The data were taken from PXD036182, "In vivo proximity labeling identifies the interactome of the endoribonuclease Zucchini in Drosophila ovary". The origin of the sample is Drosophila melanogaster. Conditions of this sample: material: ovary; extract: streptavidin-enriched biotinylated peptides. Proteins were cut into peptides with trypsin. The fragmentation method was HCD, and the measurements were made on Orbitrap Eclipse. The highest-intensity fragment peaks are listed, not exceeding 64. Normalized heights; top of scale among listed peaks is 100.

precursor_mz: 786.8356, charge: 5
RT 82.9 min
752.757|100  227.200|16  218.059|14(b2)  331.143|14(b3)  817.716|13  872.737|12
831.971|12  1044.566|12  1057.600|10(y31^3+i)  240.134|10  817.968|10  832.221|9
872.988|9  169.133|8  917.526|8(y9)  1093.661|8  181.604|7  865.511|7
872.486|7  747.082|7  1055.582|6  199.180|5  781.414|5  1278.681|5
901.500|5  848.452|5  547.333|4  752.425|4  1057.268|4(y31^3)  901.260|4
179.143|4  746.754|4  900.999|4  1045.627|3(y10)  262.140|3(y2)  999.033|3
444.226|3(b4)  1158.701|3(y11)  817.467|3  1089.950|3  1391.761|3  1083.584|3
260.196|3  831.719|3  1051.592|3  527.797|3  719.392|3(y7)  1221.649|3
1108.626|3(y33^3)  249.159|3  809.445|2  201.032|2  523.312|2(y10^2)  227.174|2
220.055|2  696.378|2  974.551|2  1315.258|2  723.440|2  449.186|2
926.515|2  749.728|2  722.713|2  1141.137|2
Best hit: GC[Carbamidomethyl]LLYGPPGTGKTLLARAVASQLDANFLKVVSSAIVDK (90%)
Calculated mass: 3929.1448 Da | Error: -0.8 ppm | Explained intensity: 16% | Bonds covered: 10 of 37 | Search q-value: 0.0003 | Neutral mass: 3929.142 Da